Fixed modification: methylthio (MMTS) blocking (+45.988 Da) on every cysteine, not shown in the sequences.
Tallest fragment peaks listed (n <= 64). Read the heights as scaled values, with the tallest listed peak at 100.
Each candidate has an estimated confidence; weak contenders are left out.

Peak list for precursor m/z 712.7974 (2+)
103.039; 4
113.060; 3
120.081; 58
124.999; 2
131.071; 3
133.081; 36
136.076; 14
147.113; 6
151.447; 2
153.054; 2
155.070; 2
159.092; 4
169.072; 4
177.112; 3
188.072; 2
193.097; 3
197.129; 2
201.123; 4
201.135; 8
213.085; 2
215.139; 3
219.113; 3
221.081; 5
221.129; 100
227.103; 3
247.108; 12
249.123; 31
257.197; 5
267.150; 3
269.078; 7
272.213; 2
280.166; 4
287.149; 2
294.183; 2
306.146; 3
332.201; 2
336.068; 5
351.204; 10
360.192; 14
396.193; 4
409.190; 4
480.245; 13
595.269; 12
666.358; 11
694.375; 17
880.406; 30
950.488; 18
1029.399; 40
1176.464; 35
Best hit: TFFCGEVDEGFK
Probability correct: 99%
Precursor mass error: +1.0 ppm | Matched intensity: 61% | Bonds covered: 8 of 11 | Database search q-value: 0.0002 | Precursor neutral mass: 1423.580 Da
Peak labels: a(2) at 221.129; imm. F at 120.081; y(9) at 1029.399; y(10) at 1176.464; b(2) at 249.123; y(8) at 880.406; y(4) at 480.245; y(5) at 595.269; y(3) at 351.204; y(1) at 147.113; internal CGE at 336.068; b(3) at 396.193; y(2) at 294.183

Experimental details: Species of origin: Arabidopsis thaliana. The sample: extract: anti-GFP immunoprecipitation. The enzyme used for digestion was trypsin. Instrument: Orbitrap Exploris 480.